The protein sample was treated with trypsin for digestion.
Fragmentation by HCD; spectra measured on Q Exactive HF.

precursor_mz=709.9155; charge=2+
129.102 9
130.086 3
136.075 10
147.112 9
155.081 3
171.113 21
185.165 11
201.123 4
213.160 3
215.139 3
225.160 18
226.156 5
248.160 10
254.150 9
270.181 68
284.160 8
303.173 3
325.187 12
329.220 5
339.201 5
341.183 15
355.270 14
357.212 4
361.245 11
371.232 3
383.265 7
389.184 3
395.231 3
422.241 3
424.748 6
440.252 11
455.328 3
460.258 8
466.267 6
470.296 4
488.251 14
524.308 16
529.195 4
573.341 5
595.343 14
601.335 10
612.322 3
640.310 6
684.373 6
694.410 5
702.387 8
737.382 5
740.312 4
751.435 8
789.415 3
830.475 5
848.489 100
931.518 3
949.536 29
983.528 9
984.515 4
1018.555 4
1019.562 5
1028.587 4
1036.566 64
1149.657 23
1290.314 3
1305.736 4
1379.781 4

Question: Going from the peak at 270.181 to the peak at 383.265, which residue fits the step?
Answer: A gap of 113.084 fits leucine or isoleucine (L/I), residue mass 113.084.

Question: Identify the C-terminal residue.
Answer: Lysine (K).

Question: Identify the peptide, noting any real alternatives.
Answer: LGVISTPGVAYLTK
P(correct): 0.99

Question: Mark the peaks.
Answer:
- y1-H2O, 129.10
- y1-NH3, 130.09
- immonium Y, 136.08
- y1, 147.11
- PG internal, 155.08
- b2, 171.11
- VI-CO internal, 185.17
- IS internal, 201.12
- VI internal, 213.16
- LT internal, 215.14
- y2, 248.16
- PGV internal, 254.15
- b3, 270.18
- PGVA internal, 325.19
- a4, 355.27
- GVIS internal, 357.21
- y3, 361.25
- b4, 383.27
- y8²⁺, 424.75
- y9-H2O²⁺, 466.27
- b5, 470.30
- PGVAY internal, 488.25
- y4, 524.31
- y5, 595.34
- PGVAYL internal, 601.34
- y6, 694.41
- y7, 751.44
- y8-H2O, 830.48
- y8, 848.49
- y9-H2O, 931.52
- y9, 949.54
- y10-H2O, 1018.56
- y10-H2O isotope, 1019.56
- y10, 1036.57
- y11, 1149.66
- y13, 1305.74

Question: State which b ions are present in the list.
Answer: b2, b3, b4 and b5.

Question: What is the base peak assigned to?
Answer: The m/z 848.489 peak is y8, meaning the last 8 residues (PGVAYLTK), charge 1+.